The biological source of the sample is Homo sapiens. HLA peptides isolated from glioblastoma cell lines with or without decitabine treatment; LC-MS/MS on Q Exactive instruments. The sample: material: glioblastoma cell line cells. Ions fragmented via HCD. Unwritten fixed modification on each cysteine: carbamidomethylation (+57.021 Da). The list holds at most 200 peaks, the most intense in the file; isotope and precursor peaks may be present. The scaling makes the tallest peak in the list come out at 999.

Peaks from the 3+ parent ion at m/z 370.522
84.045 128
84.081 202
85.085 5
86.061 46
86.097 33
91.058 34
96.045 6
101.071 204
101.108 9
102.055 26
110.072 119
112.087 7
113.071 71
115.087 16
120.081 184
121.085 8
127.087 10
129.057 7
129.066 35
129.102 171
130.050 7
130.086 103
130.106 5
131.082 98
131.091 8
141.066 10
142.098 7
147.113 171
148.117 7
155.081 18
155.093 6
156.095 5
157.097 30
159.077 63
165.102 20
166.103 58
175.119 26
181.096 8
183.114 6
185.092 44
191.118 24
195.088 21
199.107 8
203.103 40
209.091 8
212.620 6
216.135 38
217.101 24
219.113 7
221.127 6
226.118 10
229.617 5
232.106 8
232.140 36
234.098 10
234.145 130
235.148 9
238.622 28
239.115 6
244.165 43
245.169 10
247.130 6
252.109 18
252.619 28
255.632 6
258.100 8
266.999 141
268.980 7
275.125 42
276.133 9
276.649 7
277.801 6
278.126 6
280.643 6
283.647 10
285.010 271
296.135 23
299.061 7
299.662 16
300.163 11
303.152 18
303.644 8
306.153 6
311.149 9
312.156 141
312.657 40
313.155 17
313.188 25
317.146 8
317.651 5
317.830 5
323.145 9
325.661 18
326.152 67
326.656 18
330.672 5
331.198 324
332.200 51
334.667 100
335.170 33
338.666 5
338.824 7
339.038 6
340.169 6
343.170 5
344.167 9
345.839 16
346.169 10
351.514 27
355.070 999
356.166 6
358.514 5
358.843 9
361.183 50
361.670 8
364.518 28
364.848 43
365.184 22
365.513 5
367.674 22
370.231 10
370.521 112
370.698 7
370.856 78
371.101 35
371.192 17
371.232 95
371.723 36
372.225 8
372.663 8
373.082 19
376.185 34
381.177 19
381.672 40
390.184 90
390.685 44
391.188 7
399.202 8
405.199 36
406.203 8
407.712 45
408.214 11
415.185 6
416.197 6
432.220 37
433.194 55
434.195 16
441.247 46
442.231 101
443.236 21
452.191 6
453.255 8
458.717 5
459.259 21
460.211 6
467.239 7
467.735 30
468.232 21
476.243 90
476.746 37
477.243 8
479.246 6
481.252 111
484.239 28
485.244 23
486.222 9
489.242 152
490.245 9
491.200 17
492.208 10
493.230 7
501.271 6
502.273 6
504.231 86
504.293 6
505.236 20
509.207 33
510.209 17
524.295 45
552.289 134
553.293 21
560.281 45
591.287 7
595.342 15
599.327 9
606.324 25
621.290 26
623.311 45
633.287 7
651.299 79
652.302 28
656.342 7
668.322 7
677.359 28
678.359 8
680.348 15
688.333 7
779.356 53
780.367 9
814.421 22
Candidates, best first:
- GTHHAFQPSK (prob. 99%)
PTMs: none
Calculated mass: 1108.5414 Da
Cleavages seen: 9 of 9
From protein: Ubiquitin carboxyl-terminal hydrolase 19 (USP19, O94966)
Taxon: Homo sapiens
Matched peaks: 147.113 [y1]; 234.145 [y2]; 331.198 [y3]; 166.103 [y3++]; 459.259 [y4]; 606.324 [y5]; 677.359 [y6]; 814.421 [y7]; 407.712 [y7++]; 476.243 [y8++]; 317.830 [y8+++]; 351.514 [y9+++]; 159.077 [b2]; 296.135 [b3]; 433.194 [b4]; 217.101 [b4++]; 504.231 [b5]; 252.619 [b5++]; 651.299 [b6]; 326.152 [b6++]; 779.356 [b7]; 390.184 [b7++]; 129.102 [y1-H2O]; 130.086 [y1-NH3]; 216.135 [y2-H2O]; 313.188 [y3-H2O]; 157.097 [y3-H2O++]; 441.247 [y4-H2O]; 442.231 [y4-NH3]; 221.127 [y4-H2O++]; 330.672 [y6-NH3++]; 399.202 [y7-NH3++]; 467.239 [y8-H2O++]; 467.735 [y8-NH3++]; 141.066 [b2-H2O]; 278.126 [b3-H2O]; 415.185 [b4-H2O]; 486.222 [b5-H2O]; 633.287 [b6-H2O]; 317.146 [b6-H2O++]; 381.177 [b7-H2O++]; 381.672 [b7-NH3++]; 131.082 [a2]; 405.199 [a4]; 364.518 [prec-H2O+++]; 364.848 [prec-NH3+++]; 370.521 [prec+++]; 493.230 [internal-HHAF]; 84.045 [immonium Q-NH3]; 84.081 [immonium K-NH3]; 101.071 [immonium Q]; 101.108 [immonium K]; 110.072 [immonium H]; 120.081 [immonium F]; 85.085 [immonium K-NH3 M+1]; 121.085 [immonium F M+1]; 130.106 [y1-H2O M+1]; 131.091 [y1-NH3 M+1]; 148.117 [y1 M+1]; 235.148 [y2 M+1]; 317.651 [b6-H2O++ M+1]; 326.656 [b6++ M+1]; 332.200 [y3 M+1]; 365.184 [prec-NH3+++ M+1]; 370.856 [prec+++ M+1]; 371.192 [prec+++ M+2]; 390.685 [b7++ M+1]; 391.188 [b7++ M+2]; 406.203 [a4 M+1]; 408.214 [y7++ M+1]; 434.195 [b4 M+1]; 443.236 [y4-NH3 M+1]; 476.746 [y8++ M+1]; 477.243 [y8++ M+2]; 505.236 [b5 M+1]; 652.302 [b6 M+1]; 678.359 [y6 M+1]; 780.367 [b7 M+1]